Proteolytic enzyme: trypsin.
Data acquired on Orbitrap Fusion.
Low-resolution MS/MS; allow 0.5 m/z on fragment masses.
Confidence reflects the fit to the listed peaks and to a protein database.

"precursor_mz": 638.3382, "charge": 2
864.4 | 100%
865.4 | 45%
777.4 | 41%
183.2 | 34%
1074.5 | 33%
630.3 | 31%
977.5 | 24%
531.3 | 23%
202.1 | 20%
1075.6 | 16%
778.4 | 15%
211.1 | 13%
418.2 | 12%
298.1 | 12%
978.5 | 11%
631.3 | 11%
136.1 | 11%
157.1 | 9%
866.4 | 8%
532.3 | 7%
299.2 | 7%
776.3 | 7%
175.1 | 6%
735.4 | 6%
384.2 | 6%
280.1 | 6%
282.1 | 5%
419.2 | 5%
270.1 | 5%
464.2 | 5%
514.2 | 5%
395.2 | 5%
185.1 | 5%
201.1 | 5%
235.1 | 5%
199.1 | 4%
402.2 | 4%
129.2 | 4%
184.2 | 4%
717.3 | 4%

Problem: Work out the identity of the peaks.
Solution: 185.1 b2-NH3, 202.1 b2, 282.1 b3-NH3, 299.2 b3, 384.2 a4, 395.2 b4-NH3, 418.2 y3, 514.2 y4-NH3, 531.3 y4, 532.3 y4 13C, 630.3 y5, 631.3 y5 13C, 717.3 a7, 777.4 y6, 778.4 y6 13C, 864.4 y7, 865.4 y7 13C, 977.5 y8, 978.5 y8 13C, 1074.5 y9, 1075.6 y9 13C

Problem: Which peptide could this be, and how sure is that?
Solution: {"SNPLSFVLNRE": "99%"}

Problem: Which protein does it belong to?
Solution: AhpC/TSA antioxidant enzyme (Tery_4161, Q10X57), residues 247 to 257.

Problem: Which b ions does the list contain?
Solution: b2 and b3.

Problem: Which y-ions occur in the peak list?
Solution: y3, y4, y5, y6, y7, y8 and y9.

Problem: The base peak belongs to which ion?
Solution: The ion observed at m/z 864.4 is y7. It represents the last 7 residues (SFVLNRE), charge 1+.